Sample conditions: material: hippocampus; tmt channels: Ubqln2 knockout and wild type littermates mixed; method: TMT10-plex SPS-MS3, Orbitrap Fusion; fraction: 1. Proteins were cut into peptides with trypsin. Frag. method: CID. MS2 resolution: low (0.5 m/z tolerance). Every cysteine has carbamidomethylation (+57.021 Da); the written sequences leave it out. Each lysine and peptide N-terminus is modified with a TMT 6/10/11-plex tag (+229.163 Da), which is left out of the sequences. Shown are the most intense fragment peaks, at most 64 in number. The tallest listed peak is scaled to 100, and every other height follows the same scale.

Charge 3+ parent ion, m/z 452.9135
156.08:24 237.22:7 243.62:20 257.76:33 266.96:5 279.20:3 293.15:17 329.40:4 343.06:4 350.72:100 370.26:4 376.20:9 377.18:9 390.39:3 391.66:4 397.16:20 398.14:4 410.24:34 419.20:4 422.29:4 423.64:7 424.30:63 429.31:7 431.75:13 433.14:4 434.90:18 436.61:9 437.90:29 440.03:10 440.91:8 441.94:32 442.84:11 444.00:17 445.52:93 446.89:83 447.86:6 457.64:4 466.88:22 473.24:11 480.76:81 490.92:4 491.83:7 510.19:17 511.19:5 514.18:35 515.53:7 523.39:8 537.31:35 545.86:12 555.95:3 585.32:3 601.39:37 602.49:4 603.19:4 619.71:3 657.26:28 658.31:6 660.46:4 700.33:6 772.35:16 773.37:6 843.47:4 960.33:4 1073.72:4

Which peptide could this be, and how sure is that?
FHADFLLQH (prob. 99%)

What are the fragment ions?
y1+ = 156.08, b2++ = 257.76, b3++ = 293.15, b4++ = 350.72, b1+ = 377.18, y3+ = 397.16, y3+ 13C = 398.14, y7++ = 422.29, b5++ = 424.30, p-H2O+++ = 446.89, b6++ = 480.76, y8++ = 490.92, y4+ = 510.19, y4+ 13C = 511.19, b2+ = 514.18, b7++ = 537.31, b3+ = 585.32, b8++ = 601.39, y5+ = 657.26, y5+ 13C = 658.31, b4+ = 700.33, y6+ = 772.35, y6+ 13C = 773.37, y7+ = 843.47, b6+ = 960.33